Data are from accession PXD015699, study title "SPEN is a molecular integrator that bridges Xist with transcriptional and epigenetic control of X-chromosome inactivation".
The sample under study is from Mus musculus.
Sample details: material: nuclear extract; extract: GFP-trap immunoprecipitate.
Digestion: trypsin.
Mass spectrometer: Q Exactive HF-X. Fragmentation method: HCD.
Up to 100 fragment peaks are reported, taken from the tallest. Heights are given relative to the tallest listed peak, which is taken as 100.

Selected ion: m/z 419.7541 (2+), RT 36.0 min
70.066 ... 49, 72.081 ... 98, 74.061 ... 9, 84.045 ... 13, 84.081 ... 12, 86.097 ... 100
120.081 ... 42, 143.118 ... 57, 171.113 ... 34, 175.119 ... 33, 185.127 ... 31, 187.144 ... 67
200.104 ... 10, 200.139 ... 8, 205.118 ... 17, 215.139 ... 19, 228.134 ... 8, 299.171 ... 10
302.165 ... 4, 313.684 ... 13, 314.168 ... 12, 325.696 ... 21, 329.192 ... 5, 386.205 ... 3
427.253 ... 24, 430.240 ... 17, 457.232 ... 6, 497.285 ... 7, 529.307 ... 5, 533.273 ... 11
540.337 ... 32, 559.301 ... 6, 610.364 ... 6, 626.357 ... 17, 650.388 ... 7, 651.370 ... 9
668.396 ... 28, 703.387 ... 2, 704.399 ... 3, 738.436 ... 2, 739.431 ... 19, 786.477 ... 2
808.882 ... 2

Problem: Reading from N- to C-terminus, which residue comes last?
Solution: Arginine, symbol R.

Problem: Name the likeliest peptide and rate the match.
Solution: AINILER(+10) - very likely, 95%

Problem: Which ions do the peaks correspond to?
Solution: {"E-18 immonium": 84.05, "L/I immonium": 86.10, "b(2)": 185.13, "b(3)": 299.17, "y(2)": 314.17, "y(3)": 427.25, "y(4)": 540.34}

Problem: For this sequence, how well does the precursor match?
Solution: From the calculated m/z, 419.7547, an error of -1.3 ppm follows.

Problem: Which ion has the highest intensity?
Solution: The signal at m/z 86.097 corresponds to L/I immonium, namely the immonium ion of leucine or isoleucine.

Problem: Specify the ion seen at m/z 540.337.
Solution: The peak at m/z 540.337 is the ion y(4), which here means the last 4 residues (ILER), charge 1+.